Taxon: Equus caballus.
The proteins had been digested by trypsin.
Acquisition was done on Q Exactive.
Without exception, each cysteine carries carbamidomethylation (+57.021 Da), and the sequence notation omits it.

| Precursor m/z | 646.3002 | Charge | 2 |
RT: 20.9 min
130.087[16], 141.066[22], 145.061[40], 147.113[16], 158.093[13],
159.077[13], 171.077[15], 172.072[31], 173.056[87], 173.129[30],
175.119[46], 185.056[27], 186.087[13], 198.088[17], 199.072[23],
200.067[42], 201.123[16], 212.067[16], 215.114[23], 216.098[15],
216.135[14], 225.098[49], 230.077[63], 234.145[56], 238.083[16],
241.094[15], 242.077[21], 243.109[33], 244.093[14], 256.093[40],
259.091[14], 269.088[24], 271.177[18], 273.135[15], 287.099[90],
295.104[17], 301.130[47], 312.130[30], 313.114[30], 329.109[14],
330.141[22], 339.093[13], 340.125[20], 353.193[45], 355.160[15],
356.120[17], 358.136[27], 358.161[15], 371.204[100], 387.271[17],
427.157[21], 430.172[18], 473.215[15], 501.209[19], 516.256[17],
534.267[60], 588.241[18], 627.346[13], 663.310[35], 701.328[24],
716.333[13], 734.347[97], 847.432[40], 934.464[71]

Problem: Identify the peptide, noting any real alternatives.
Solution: DGGGASLAEYHSK
Confidence in the match: 0.99

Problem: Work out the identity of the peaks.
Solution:
m/z 130.09: y1-NH3
m/z 141.07: internal-AS-H2O
m/z 145.06: a2
m/z 147.11: y1
m/z 159.08: internal-AS
m/z 172.07: internal-GGG
m/z 173.06: b2
m/z 173.13: internal-SL-CO
m/z 186.09: internal-GGA
m/z 198.09: internal-GAS-H2O
m/z 201.12: internal-SL
m/z 212.07: b3-H2O
m/z 216.10: internal-GAS
m/z 216.14: y2-H2O
m/z 225.10: internal-HS
m/z 230.08: b3
m/z 234.15: y2
m/z 243.11: internal-GGGA
m/z 269.09: b4-H2O
m/z 273.14: internal-YH-CO
m/z 287.10: b4
m/z 301.13: internal-YH
m/z 330.14: a5
m/z 340.13: b5-H2O
m/z 353.19: y3-H2O
m/z 358.14: b5
m/z 371.20: y3
m/z 427.16: b6-H2O
m/z 430.17: internal-EYH
m/z 501.21: internal-AEYH
m/z 516.26: y4-H2O
m/z 534.27: y4
m/z 663.31: y5
m/z 716.33: y6-H2O
m/z 734.35: y6
m/z 847.43: y7
m/z 934.46: y8